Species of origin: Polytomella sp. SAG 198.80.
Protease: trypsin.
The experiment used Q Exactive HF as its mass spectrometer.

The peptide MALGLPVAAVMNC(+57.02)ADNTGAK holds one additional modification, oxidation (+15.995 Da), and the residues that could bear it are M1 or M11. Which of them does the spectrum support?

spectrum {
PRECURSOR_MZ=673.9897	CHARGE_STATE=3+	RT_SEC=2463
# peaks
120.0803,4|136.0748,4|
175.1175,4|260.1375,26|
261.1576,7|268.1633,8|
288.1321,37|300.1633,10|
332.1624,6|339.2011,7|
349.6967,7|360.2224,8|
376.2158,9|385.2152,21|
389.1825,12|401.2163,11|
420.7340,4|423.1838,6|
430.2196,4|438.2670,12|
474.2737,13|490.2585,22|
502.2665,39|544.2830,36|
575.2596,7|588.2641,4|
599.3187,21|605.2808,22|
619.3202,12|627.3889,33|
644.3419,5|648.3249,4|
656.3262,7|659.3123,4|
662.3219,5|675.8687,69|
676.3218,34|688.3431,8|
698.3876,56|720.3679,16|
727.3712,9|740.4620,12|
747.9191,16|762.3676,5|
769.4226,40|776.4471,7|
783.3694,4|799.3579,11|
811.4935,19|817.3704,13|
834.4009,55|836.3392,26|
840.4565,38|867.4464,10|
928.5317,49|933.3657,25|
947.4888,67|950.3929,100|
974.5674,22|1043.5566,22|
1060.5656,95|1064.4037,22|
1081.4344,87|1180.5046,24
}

Site assignment: M1 (M(+15.99)ALGLPVAAVMNC(+57.02)ADNTGAK). For b7 at 698.3876, b8 at 769.4226 and y10 at 1081.4344, M1 gives a match and placement on M11 gives none.

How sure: 99%
Explained peaks:
b3-CH4SO 268.1633
b3 332.1624
internal PVAA 339.2011
y4 376.2158
b4 389.1825
b5-CH4SO 438.2670
a5 474.2737
y5 490.2585
b5 502.2665
y6-NH3 588.2641
b6 599.3187
y6 605.2808
y7 676.3218
b7 698.3876
b8 769.4226
b9 840.4565
y9-NH3 933.3657
y9 950.3929
y10-NH3 1064.4037
y10 1081.4344
y11 1180.5046